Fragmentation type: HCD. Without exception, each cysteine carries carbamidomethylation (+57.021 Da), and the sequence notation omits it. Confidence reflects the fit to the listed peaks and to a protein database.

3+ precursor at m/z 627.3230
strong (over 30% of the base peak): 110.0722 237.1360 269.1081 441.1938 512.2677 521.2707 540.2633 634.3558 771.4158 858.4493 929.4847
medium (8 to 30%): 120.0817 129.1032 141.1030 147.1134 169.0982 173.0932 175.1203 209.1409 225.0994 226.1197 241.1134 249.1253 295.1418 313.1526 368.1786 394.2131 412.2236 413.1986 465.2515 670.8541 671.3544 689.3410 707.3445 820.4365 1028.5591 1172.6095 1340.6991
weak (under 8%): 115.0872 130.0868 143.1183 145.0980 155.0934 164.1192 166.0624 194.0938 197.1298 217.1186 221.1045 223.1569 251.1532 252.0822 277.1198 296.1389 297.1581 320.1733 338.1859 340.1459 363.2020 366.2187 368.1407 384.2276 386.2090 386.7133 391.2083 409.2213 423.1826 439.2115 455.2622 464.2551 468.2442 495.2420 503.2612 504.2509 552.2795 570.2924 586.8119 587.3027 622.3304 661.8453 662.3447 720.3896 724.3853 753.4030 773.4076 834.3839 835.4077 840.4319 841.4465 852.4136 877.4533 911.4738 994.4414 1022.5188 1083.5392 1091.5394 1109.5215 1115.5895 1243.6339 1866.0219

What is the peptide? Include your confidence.
TAMHVPAGSVASHLGTTSR - 0.99

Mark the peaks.
110.0722 -> immonium H; 141.1030 -> internal PA-CO; 145.0980 -> a2; 169.0982 -> internal PA; 173.0932 -> b2; 175.1203 -> y1; 197.1298 -> internal VP; 209.1409 -> internal HV-CO; 223.1569 -> internal HL-CO; 225.0994 -> internal SH; 226.1197 -> internal PAG; 237.1360 -> internal HV; 241.1134 -> internal MH-CO; 251.1532 -> internal HL; 269.1081 -> internal MH; 296.1389 -> internal ASH; 313.1526 -> internal PAGS; 320.1733 -> internal SHL-H2O; 338.1859 -> internal SHL; 340.1459 -> internal AMH; 363.2020 -> y3; 368.1786 -> internal MHV; 386.2090 -> y7²⁺; 409.2213 -> internal ASHL; 412.2236 -> internal PAGSV; 413.1986 -> a4; 423.1826 -> b4-H2O; 441.1938 -> b4; 464.2551 -> y4; 465.2515 -> y9²⁺; 503.2612 -> y5-H2O; 504.2509 -> y5-NH3; 512.2677 -> a5; 521.2707 -> y5; 540.2633 -> b5; 586.8119 -> y12²⁺; 622.3304 -> y13²⁺; 634.3558 -> y6; 661.8453 -> y14-H2O²⁺; 662.3447 -> y14-NH3²⁺; 670.8541 -> y14²⁺; 671.3544 -> y14²⁺+i; 720.3896 -> y15²⁺; 753.4030 -> y7-H2O; 771.4158 -> y7; 840.4319 -> y8-H2O; 852.4136 -> b9; 858.4493 -> y8; 911.4738 -> y9-H2O; 929.4847 -> y9; 1022.5188 -> b11; 1028.5591 -> y10; 1091.5394 -> b12-H2O; 1115.5895 -> y11; 1172.6095 -> y12; 1340.6991 -> y14

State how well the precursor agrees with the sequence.
The deviation from the calculated m/z of 627.3196 is +5.4 ppm.